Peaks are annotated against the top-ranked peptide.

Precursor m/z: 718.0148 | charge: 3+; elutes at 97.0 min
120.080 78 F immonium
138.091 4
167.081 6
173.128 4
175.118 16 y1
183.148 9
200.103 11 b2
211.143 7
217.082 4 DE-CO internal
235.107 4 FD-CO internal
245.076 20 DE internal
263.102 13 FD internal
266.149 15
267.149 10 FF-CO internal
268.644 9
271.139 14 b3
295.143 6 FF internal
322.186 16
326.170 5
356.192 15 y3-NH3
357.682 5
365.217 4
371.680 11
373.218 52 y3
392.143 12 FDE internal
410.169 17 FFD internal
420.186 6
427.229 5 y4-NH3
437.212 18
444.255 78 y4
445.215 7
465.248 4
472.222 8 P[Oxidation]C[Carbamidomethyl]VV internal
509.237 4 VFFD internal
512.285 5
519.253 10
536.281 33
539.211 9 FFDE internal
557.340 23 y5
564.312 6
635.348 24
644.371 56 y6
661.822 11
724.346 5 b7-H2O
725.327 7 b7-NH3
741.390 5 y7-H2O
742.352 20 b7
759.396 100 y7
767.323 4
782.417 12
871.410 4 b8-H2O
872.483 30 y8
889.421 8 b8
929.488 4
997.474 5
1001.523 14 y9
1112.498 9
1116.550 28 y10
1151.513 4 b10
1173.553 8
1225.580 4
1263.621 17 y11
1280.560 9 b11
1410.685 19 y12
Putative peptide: QAAP[Oxidation]C[Carbamidomethyl]VVFFDEIDSIAPTR
Conf.: 0.70
Other possibilities: anything else, 0.30
Observed mass: 2151.023 Da

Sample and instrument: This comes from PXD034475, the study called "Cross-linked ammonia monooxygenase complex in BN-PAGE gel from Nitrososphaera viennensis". Sample origin: Nitrososphaera viennensis EN76. The study investigates the subunit composition and structure of the archaeal ammonia monooxygenase (AMO) complex. This dataset holds the in-gel DSSO cross-linking of the AMO band cut from a blue-native PAGE gel of Nitrososphaera viennensis membrane extracts, one sample measured with and without FAIMS at several compensation voltages. The sample: strain: EN76; material: membrane protein complex (ammonia monooxygenase band); treatment: DSSO cross-linking; medium: freshwater medium with ammonium chloride and pyruvate, continuous culture; extract: DDM membrane extract, BN-PAGE band 7. The protease used was trypsin. Mass spectrometer Q Exactive HF, fragmentation HCD.